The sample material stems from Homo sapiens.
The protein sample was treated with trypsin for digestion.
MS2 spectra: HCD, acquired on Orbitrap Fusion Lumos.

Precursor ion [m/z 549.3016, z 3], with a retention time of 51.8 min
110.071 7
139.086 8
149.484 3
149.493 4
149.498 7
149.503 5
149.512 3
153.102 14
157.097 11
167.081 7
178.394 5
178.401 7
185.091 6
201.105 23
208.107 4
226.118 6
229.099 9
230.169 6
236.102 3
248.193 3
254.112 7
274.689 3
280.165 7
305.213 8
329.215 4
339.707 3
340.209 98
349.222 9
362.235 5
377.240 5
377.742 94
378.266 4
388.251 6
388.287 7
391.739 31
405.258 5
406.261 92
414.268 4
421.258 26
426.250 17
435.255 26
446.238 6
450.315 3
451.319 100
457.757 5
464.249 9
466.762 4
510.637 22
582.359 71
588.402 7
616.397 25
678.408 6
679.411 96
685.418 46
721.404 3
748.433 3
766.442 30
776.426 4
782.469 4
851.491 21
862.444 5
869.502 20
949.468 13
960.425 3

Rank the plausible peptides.
  [+304.2071]-TPLS[+79.9663]PSPMK[+304.2071] - 0.99

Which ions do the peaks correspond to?
y1 +K[+304.2071] (451.319), y2 +M (582.359), y3 +P (679.411), y3^2 (340.209), y4 +S (766.442), b1 +[+304.2071]-T (406.261), b3 +PL (616.397), y4-H2O (748.433), y6-H3PO4^2 (466.762), b4-H3PO4 (685.418), b5-H3PO4 (782.469), b5-H2O (862.444), b6-H3PO4 (869.502), b6-H2O (949.468), a1 (378.266), a3 (588.402), int PS-CO (157.097), int PS-H2O (167.081), int PS (185.091), int PM-CO (201.105), int PM (229.099), tag ion (305.213)

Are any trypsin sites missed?
None were missed.

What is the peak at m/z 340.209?
Peak m/z 340.209 -> y3^2: the last 3 residues (PMK), charge 2+.